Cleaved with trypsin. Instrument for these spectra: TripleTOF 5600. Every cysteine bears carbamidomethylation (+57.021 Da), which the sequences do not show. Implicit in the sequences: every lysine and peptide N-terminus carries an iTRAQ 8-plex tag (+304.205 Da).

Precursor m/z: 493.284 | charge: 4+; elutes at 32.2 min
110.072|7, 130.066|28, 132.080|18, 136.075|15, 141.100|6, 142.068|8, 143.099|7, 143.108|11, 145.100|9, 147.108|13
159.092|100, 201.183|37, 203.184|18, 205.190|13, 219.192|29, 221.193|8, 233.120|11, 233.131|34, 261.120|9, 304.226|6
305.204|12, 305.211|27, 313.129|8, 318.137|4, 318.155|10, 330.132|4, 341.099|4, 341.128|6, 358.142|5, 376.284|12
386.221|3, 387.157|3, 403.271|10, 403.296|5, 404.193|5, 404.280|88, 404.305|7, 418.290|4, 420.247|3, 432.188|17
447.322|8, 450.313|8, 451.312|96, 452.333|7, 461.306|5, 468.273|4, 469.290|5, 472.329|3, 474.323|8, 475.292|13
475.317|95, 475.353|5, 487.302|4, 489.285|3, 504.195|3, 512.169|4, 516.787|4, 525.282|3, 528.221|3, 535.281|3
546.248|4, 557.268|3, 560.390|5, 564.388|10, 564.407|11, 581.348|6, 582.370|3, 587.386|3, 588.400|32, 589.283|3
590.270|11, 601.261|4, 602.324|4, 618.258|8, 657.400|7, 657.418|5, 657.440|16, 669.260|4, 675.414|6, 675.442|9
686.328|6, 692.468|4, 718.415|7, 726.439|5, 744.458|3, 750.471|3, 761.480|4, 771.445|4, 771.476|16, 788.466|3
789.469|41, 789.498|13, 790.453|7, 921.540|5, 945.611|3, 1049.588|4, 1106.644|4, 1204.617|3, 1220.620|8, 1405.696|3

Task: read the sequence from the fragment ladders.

Precursor (4+) at m/z 493.284: neutral mass 1969.107 Da.

y series (read from the C-terminus; start 19.018, water plus a proton):
y1 451.312: +432.294 = K(+304.21)
y2 564.407: +113.095 = L/I
y3 750.471: +186.064 = W
y5 921.540: +171.069 = perhaps G + N (order unknown)
The gap from the last y ion to the whole peptide (MH+) is 1048.57, which corresponds to a gap, left open

b ladder, starting at 1.007 for a proton, read from the N-terminus:
b1 404.280: +403.273 = V with the terminal +304.21
b2 475.317: +71.037 = A
b3 588.400: +113.083 = L/I
b4 675.442: +87.042 = S
b5 789.469: +114.027 = N
b7 1049.588: +260.119 = perhaps L/I + M(+15.99), or P + Y (order unknown)

These singly charged ions give only part of the sequence: VALSN(260.119 Da)(171.069 Da)WLK. Mass does not tell L from I, so L stands for either.

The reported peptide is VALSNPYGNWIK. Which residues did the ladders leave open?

260.119 Da is PY, whose residues add up to 260.116.
171.069 Da is GN, whose residues add up to 171.064.
The peptide's calculated mass is 1969.125 Da.

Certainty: 0.99
What each peak is: imm Y (136.075) | imm W (159.092) | internal-PY-CO (233.131) | internal-PY (261.120) | intact tag (305.211) | a1+ (376.284) | b1+ (404.280) | internal-NPYG (432.188) | a2+ (447.322) | y1+ (451.312) | b2+ (475.317) | a3+ (560.390) | y2+ (564.407) | b3+ (588.400) | internal-PYGNW (618.258) | b4-H2O+ (657.418) | b4+ (675.442) | y3+ (750.471) | a5+ (761.480) | b5-H2O+ (771.476) | b5+ (789.469) | y5+ (921.540) | b7+ (1049.588) | b8+ (1106.644) | b9+ (1220.620)